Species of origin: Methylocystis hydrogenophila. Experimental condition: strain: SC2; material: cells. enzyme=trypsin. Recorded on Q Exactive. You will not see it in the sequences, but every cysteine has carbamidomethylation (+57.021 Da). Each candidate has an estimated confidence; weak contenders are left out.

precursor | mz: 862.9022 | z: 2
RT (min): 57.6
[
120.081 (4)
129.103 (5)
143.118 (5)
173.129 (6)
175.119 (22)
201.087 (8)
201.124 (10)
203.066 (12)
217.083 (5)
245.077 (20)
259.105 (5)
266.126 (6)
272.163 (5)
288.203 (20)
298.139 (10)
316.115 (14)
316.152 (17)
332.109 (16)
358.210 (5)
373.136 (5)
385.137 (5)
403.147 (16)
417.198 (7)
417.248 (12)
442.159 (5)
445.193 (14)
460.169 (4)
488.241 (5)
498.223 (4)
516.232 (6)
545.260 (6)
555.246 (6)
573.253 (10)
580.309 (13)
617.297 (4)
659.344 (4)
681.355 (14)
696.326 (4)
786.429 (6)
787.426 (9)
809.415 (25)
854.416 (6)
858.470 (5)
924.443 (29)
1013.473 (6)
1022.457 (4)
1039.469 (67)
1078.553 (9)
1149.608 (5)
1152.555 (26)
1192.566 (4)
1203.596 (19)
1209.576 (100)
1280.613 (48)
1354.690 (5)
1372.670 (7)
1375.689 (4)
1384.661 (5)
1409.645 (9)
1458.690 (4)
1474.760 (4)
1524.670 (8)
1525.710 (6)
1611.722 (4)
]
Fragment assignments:
ion	m/z
y1 +R	175.119
y2 +L	288.203
y3 +E	417.248
y4 +Y	580.309
y5 +T	681.355
y6 +Q	809.415
y7 +D	924.443
y8 +D	1039.469
y9 +L	1152.555
y10 +G	1209.576
y11 +A	1280.613
y12 +E	1409.645
y13 +D	1524.670
y14 +S	1611.722
b2 +LS	201.124
b3 +D	316.152
b4 +E	445.193
b5 +A	516.232
b6 +G	573.253
y12-H2O^2+	696.326
b3-H2O	298.139
b5-H2O	498.223
b6-H2O	555.246
a2	173.129
a4	417.198
a6	545.260
int(EA)	201.087
int(SD)	203.066
int(DE-CO)	217.083
int(DE)	245.077
int(DEA)	316.115
int(SDE)	332.109
int(DEAG)	373.136
int(SDEA)	403.147
int(DDQT)	460.169
What it could be:
1. LSDEAGLDDQTYELR [99%]
Matched intensity: 78%
Bonds covered: 14 of 14
Order not shown by the fragments: none